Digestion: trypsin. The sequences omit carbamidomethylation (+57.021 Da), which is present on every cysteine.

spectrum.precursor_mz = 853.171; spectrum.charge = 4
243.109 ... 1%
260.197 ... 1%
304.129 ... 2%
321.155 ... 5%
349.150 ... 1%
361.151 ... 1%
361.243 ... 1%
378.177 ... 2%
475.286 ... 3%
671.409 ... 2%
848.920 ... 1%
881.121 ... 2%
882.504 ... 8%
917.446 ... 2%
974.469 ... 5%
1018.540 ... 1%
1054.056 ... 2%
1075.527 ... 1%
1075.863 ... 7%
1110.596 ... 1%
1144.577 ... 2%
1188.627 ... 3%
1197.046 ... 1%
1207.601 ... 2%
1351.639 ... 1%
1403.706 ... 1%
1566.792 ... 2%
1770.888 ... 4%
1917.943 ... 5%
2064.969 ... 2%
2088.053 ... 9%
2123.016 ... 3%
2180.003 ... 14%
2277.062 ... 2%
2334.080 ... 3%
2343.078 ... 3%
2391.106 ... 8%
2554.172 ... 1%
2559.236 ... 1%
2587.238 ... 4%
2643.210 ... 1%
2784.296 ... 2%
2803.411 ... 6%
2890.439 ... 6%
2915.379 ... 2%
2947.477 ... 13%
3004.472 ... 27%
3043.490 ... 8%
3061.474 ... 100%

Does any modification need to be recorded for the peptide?
No, none.

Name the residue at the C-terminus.
Residue: lysine (K).

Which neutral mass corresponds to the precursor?
3408.655 Da; that is (m/z − 1.00728) times 4.

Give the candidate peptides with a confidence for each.
  GGAYGGGSYARPLDGIFGFYSYRDPNPVNTLK - 0.99

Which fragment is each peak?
{"3061.474": "y28", "3004.472": "y27", "2947.477": "y26", "2088.053": "y18", "3043.490": "y28-H2O", "882.504": "y8", "2890.439": "y25", "2803.411": "y24", "1917.943": "y16", "321.155": "a4", "1770.888": "y15", "475.286": "y4", "671.409": "y6", "1207.601": "b13", "1566.792": "y13", "1075.527": "y29³⁺", "361.243": "y3", "1403.706": "y12", "848.920": "b18²⁺", "260.197": "y2", "349.150": "b4"}